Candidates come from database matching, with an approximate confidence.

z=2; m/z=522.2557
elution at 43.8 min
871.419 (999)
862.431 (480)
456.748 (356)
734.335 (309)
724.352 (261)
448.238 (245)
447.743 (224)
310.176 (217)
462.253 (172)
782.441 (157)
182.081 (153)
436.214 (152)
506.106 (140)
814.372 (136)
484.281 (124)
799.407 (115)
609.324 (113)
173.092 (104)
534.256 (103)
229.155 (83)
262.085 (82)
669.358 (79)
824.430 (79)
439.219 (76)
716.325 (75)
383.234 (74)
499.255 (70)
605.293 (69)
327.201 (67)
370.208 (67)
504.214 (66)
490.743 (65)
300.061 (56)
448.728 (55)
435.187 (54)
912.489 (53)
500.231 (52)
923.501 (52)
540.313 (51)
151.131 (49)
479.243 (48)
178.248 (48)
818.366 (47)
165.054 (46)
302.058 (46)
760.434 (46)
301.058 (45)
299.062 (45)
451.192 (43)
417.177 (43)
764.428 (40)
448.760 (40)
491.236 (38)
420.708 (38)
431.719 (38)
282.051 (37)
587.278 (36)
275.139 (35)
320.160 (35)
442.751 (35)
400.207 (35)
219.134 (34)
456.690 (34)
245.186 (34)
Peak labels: 182.08 y1, 310.18 y2, 439.22 y3, 609.32 y5, 724.35 y6, 871.42 y7, 436.21 y7 2+, 173.09 b2, 320.16 b3, 435.19 b4, 534.26 b5, 605.29 b6, 734.34 b7, 862.43 b8, 431.72 b8 2+, 417.18 b4-H2O, 587.28 b6-H2O, 716.33 b7-H2O
Top hit: TAFDVAEKY
Estimated probability: 0.99
Not ruled out: -
Precursor mass error: -0.3 ppm
Species: Homo sapiens
Order not shown by the fragments: T1-A2

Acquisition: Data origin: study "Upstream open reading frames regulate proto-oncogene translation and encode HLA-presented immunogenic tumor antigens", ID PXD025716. Sample organism: Homo sapiens. Recorded for this sample: material: CD34-enriched hematopoietic progenitor cells from mobilized blood; clinical group: benign (no hematological malignancy); extract: HLA class I peptides (W6/32 immunoaffinity); method: nano-LC-MS/MS, Orbitrap Fusion Lumos, CID, positive. No enzymatic digestion preceded the measurement of these peptides. Fragmentation: CID.